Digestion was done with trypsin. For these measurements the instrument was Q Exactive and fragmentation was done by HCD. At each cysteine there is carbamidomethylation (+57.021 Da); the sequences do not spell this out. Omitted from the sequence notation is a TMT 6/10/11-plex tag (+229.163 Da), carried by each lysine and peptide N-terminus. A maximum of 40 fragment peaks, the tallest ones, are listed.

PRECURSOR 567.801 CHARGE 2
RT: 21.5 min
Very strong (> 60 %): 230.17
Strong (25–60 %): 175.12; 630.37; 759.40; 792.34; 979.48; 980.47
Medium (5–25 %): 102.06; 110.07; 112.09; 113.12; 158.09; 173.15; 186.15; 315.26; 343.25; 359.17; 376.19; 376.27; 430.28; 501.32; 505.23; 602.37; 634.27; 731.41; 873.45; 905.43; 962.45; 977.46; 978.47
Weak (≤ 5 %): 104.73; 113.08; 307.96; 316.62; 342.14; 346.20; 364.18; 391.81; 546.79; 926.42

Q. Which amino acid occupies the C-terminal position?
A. Arginine (R).

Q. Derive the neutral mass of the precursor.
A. Mass (neutral) 1133.587 Da, computed as (m/z − 1.00728) × 2.

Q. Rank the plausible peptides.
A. {"LSAEENSR": 0.99}

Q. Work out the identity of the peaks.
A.
m/z 102.06: Imm-E
m/z 112.09: Imm-R-17
m/z 158.09: y1-17
m/z 175.12: y1
m/z 230.17: tag ion
m/z 315.26: a1
m/z 343.25: b1
m/z 359.17: y3-17
m/z 376.19: y3
m/z 430.28: b2
m/z 501.32: b3
m/z 505.23: y4
m/z 602.37: a4
m/z 630.37: b4
m/z 634.27: y5
m/z 731.41: a5
m/z 759.40: b5
m/z 792.34: y7
m/z 873.45: b6

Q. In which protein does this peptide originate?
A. Nesprin-2 (Syne2, A0A8I5ZNW6), residues 3129 to 3136 (not unique: other genes encoding it, 1).